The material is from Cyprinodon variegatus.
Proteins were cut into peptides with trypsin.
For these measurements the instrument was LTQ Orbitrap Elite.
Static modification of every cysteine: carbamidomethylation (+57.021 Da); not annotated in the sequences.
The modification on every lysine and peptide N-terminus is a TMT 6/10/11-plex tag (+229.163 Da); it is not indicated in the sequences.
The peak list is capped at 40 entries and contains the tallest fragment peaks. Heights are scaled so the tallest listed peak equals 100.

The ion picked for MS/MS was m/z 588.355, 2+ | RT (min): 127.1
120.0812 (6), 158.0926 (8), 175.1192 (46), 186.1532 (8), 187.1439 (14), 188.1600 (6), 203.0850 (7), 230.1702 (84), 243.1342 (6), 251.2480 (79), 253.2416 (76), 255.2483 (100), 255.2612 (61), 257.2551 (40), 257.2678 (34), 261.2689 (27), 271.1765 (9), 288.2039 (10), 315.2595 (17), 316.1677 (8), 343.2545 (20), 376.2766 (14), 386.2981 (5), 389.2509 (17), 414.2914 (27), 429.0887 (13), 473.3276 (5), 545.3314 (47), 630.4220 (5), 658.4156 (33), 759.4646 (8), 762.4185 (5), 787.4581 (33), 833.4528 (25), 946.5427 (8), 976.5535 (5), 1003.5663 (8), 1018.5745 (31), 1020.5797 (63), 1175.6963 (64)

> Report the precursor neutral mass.
1174.695 Da, found by subtracting 1.00728 from the m/z and multiplying the difference by 2.

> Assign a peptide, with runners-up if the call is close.
LAMLETIR - secure, 99%

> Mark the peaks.
158.0926 -> y1-NH3 | 175.1192 -> y1 | 230.1702 -> cleaved tag | 271.1765 -> y2-NH3 | 288.2039 -> y2 | 315.2595 -> a1 | 316.1677 -> internal AML | 343.2545 -> b1 | 386.2981 -> a2 | 389.2509 -> y3 | 414.2914 -> b2 | 545.3314 -> b3 | 630.4220 -> a4 | 658.4156 -> b4 | 759.4646 -> a5 | 762.4185 -> y6 | 787.4581 -> b5 | 833.4528 -> y7 | 1175.6963 -> p

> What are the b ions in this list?
b1, b2, b3, b4 and b5.

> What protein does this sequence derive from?
Enoyl-CoA hydratase domain-containing protein 3, mitochondrial (A0A3Q2DQE2), residues 60 to 67.

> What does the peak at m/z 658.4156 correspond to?
m/z 658.4156 = b4; the first 4 residues (LAML), charge 1+.

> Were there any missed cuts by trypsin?
Missed cleavages: none.